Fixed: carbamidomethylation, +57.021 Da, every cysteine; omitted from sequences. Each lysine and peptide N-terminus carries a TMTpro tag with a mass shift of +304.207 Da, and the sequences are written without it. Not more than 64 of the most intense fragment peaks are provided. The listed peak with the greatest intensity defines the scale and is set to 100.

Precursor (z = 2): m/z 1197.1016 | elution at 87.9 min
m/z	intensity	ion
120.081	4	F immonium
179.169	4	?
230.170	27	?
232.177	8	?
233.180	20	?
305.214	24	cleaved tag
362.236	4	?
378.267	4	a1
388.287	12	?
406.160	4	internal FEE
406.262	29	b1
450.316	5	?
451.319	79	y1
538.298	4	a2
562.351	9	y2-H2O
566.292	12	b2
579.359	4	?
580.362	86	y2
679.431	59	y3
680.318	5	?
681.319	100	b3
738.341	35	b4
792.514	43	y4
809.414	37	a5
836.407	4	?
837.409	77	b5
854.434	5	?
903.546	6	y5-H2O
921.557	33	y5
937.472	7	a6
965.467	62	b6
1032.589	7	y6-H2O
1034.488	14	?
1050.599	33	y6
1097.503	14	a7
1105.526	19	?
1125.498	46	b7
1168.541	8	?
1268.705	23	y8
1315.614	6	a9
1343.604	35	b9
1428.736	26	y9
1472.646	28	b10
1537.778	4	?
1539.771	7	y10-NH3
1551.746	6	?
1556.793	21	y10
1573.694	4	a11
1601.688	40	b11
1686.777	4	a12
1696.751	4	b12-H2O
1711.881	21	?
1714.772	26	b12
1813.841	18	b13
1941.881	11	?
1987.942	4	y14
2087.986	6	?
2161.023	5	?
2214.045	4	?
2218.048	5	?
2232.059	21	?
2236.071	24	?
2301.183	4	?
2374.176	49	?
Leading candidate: TCDGVQCAFEELVEK [0.99]
Modifications: only the fixed ones; Formula: C90[13C]14H167N21[15N]4O34S2; Calculated monoisotopic mass: 2392.1900 Da; Mass error: -0.6 ppm; Matched intensity: 78%; Backbone bonds with an ion: 13 of 14; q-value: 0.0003; Precursor neutral mass: 2392.189 Da

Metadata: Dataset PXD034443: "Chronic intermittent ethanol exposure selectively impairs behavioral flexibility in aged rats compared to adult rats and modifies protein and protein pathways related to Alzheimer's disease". The sample was taken from Rattus norvegicus. Conditions of this sample: material: hippocampus; time: aged (70 weeks old at start); tmt mix: ethanol gavage and water gavage rats; fraction: 18. Proteins were digested with trypsin. The instrument was Q Exactive HF.